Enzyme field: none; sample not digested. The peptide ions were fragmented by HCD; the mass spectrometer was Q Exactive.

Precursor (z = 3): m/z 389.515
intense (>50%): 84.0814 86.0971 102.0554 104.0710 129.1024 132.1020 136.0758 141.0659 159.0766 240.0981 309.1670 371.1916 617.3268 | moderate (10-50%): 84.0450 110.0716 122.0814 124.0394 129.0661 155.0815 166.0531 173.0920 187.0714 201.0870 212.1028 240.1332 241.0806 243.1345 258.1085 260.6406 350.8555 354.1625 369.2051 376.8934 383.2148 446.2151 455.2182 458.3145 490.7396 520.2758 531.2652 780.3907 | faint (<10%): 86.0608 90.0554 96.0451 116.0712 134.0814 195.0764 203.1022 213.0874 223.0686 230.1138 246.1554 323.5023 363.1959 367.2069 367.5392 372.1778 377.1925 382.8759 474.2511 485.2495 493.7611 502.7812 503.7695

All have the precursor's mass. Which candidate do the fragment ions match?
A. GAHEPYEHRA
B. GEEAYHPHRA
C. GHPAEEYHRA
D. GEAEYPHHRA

Answer: D (GEAEYPHHRA). Matched fragment ions of the b and y series: 4 for A, 8 for B, 3 for C and 12 for D.

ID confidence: secure, 99%
Marked peaks: 84.05 E-H2O immonium, 90.06 y1, 102.06 E immonium, 110.07 H immonium, 136.08 Y immonium, 159.08 a2, 187.07 b2, 230.11 a3, 240.10 b3-H2O, 246.16 y2, 258.11 b3, 260.64 y4^2, 309.17 y5^2, 372.18 int. PHH, 383.21 y3, 446.22 y7-H2O^2, 455.22 y7^2, 490.74 y8^2, 520.28 y4, 617.33 y5, 780.39 y6